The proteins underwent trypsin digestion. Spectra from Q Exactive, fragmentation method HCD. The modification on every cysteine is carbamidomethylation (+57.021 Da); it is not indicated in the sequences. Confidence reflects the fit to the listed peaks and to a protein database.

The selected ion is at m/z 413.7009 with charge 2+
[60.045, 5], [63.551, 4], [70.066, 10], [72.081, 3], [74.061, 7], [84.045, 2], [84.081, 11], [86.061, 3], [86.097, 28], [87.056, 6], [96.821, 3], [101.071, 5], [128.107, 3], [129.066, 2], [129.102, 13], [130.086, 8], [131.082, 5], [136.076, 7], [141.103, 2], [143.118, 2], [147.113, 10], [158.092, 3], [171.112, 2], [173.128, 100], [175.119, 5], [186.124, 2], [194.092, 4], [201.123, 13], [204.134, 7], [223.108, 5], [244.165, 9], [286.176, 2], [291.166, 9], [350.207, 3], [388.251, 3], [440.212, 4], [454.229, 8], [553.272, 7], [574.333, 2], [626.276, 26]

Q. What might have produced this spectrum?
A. SLGDYSGK, 99%

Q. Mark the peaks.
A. 147.113 [y1]; 204.134 [y2]; 291.166 [y3]; 454.229 [y4]; 626.276 [y6]; 201.123 [b2]; 129.102 [y1-H2O]; 130.086 [y1-NH3]; 186.124 [y2-H2O]; 60.045 [a1]; 173.128 [a2]; 143.118 [internal-LG-CO]; 171.112 [internal-LG]; 84.081 [imm(K-NH3)]; 86.097 [imm(L/I)]; 136.076 [imm(Y)]

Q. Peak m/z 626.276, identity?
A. The ion y6 accounts for m/z 626.276: the last 6 residues (GDYSGK), charge 1+.